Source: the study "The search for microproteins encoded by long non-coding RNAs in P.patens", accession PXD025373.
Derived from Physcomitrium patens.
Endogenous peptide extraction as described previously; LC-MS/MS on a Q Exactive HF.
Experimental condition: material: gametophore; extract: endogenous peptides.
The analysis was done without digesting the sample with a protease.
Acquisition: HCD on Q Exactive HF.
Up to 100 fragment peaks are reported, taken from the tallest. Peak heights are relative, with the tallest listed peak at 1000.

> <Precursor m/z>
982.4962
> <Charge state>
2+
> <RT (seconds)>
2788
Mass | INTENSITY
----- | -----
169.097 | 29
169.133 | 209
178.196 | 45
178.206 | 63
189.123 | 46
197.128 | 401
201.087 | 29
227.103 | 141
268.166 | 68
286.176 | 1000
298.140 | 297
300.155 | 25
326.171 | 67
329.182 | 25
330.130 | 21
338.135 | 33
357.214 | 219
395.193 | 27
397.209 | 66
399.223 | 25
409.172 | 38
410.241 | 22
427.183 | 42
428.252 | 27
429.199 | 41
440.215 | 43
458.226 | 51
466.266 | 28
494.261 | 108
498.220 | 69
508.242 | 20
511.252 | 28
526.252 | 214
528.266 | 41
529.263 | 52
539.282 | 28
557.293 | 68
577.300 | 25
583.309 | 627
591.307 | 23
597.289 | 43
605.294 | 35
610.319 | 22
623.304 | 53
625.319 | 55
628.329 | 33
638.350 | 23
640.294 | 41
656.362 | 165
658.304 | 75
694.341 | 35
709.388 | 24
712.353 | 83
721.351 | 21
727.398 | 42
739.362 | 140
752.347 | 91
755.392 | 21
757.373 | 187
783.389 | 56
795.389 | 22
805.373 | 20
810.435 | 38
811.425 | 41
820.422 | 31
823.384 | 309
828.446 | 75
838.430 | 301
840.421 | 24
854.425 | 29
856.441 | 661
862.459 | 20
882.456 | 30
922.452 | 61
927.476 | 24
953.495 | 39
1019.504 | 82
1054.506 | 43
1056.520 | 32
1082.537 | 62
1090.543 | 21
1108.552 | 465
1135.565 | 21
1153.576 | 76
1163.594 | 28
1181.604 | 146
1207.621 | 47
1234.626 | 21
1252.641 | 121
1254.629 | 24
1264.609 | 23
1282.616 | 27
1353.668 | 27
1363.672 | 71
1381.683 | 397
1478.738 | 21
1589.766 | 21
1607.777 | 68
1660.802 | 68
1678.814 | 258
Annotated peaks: 169.097 internal AP, 169.133 internal VP-CO, 189.123 y2, 197.128 internal VP, 201.087 b2, 227.103 internal PE, 268.166 y3-H2O, 286.176 y3, 298.140 internal AEP, 300.155 internal AEV, 326.171 internal VPE, 329.182 b3, 330.130 internal EAE, 357.214 y4, 395.193 internal PEAP, 397.209 internal PEVA, 399.223 internal AEVV, 427.183 internal AEPE, 429.199 internal EAEV, 440.215 b4-H2O, 458.226 b4, 494.261 internal PEAPV, 511.252 b5-H2O, 526.252 internal PEVAE, 529.263 b5, 583.309 y6, 591.307 b11(2+), 623.304 internal PEVAEP, 640.294 b6-H2O, 658.304 b6, 694.341 y7-H2O, 712.353 y7, 739.362 b7-H2O, 757.373 b7, 783.389 y8, 795.389 b15-H2O(2+), 828.446 a8, 838.430 b8-H2O, 856.441 b8, 882.456 y9, 953.495 b9, 1082.537 b10, 1090.543 y11-H2O, 1108.552 y11, 1163.594 b11-H2O, 1181.604 b11, 1207.621 y12, 1234.626 b12-H2O, 1252.641 b12, 1363.672 b13-H2O, 1381.683 b13, 1478.738 b14, 1589.766 b15-H2O, 1607.777 b15, 1660.802 b16-H2O, 1678.814 b16
Top candidate: EAKEAEVVPEVAEPEAPVA
Estimated confidence: very high, 99%
PTMs: none | Molecular formula: C86H138N20O32 | Calculated mass: 1962.9786 Da | Matched intensity: 79% | Bond coverage: 16 of 18 | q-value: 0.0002